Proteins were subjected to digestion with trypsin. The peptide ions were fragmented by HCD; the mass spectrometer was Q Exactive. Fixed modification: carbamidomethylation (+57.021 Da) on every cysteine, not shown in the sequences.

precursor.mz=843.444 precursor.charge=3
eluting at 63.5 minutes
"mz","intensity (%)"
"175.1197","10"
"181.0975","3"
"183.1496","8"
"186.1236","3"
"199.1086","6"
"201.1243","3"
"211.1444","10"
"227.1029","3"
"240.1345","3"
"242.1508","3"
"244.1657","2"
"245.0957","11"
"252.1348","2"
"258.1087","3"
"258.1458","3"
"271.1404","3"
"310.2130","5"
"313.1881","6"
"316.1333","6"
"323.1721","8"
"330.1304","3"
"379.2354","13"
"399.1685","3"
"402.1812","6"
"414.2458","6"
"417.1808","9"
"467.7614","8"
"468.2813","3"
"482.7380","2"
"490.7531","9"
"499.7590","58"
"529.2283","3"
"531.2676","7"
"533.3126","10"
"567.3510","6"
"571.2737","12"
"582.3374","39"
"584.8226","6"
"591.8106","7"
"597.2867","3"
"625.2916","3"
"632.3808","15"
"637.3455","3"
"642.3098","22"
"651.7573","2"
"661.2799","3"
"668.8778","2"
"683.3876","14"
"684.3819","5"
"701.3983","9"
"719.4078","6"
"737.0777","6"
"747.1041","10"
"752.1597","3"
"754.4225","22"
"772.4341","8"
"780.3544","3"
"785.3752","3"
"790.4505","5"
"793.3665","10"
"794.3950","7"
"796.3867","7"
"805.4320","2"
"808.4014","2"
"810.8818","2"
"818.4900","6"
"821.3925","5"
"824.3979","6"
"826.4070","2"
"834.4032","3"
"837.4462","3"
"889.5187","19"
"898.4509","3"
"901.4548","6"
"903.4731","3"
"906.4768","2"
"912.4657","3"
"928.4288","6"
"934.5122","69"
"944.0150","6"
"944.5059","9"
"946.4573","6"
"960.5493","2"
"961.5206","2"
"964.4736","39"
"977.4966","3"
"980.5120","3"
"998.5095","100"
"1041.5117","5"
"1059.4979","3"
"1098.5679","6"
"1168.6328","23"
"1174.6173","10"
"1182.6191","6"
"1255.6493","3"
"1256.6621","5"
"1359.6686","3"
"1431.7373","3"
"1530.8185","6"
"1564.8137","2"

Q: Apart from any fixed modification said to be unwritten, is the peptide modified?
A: Yes, the peptide has oxidation on M18.

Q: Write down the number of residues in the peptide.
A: Number of residues: 26.

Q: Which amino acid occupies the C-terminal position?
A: Residue: arginine (R).

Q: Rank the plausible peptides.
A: LAQEEAPGPAPLVSAVPM(+15.99)ATPAPAAR (0.99)

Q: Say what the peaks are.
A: y10 998.5095 | y10-64 934.5122 | y10^2+ 499.7590 | y6 582.3374 | b10 964.4736 | b6 642.3098 | y8 754.4225 | y7 683.3876 | int PAPL 379.2354 | b5 571.2737 | int PM(+15.99) 245.0957 | int PL 211.1444 | y1 175.1197 | int PGPAPL 533.3126 | b12 1174.6173 | int PM(+15.99)AT 417.1808 | y10-18^2+ 490.7531 | int PL-28 183.1496 | y10-64^2+ 467.7614 | int APGP 323.1721 | b8 796.3867 | y4 414.2458 | b16 1530.8185 | int PM(+15.99)A 316.1333 | y20^2+ 944.0150 | int PLVSAV 567.3510 | b10-18 946.4573 | y9 901.4548 | b3 313.1881 | int TP 199.1086 | int PLV 310.2130 | b13-17 1256.6621 | y13 1255.6493 | int QE 258.1087 | b6-17 625.2916 | int APA 240.1345 | int EEA 330.1304 | precursor-18^3+ 837.4462 | b15 1431.7373 | int PLVSA 468.2813 | int TP-18 181.0975 | int VSA 258.1458 | int PGP 252.1348

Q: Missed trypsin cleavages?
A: Missed sites: 0.

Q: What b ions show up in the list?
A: b3, b5, b6, b8, b10, b12, b15 and b16.

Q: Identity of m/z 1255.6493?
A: The identity of the m/z 1255.6493 peak is y13: the last 13 residues (SAVPMATPAPAAR), charge 1+.

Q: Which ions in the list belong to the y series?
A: y1, y4, y6, y7, y8, y9, y10, y13 and y20.